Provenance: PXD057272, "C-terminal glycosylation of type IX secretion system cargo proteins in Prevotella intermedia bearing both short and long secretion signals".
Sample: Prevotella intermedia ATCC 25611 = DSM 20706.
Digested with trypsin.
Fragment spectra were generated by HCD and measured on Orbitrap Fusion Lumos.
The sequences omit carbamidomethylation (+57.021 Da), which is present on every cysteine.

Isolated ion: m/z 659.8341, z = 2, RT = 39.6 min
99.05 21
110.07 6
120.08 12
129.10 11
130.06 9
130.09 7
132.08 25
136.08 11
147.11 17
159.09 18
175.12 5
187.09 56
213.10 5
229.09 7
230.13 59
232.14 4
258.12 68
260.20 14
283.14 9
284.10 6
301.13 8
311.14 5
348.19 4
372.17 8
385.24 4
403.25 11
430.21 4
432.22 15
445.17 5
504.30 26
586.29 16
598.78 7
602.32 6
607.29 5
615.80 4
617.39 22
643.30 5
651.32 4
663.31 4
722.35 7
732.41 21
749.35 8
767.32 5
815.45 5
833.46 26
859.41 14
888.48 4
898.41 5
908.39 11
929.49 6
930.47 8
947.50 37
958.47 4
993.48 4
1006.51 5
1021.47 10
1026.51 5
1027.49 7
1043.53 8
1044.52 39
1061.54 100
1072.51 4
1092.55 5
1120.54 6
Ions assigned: 129.10 -> y1-H2O | 130.09 -> y1-NH3 | 147.11 -> y1 | 159.09 -> imm W | 229.09 -> internal-NN | 230.13 -> a2 | 258.12 -> b2 | 260.20 -> y2 | 301.13 -> internal-WN | 372.17 -> b3 | 385.24 -> y3-H2O | 403.25 -> y3 | 445.17 -> internal-NNTD | 504.30 -> y4 | 615.80 -> y10-NH3++ | 617.39 -> y5 | 651.32 -> precursor-NH3++ | 732.41 -> y6 | 815.45 -> y7-H2O | 833.46 -> y7 | 898.41 -> b8-H2O | 929.49 -> y8-H2O | 930.47 -> y8-NH3 | 947.50 -> y8 | 1043.53 -> y9-H2O | 1044.52 -> y9-NH3 | 1061.54 -> y9
Potential peptides:
1. AWNNTDLTE[+14.0157]LK [strong, 90%]
Modified residues: methylation on E9
Precursor error: -2.1 ppm
Explained intensity: 62%
Cleavages seen: 9 of 10
Measured neutral mass: 1317.654 Da
Stretches of unproven order: A1-W2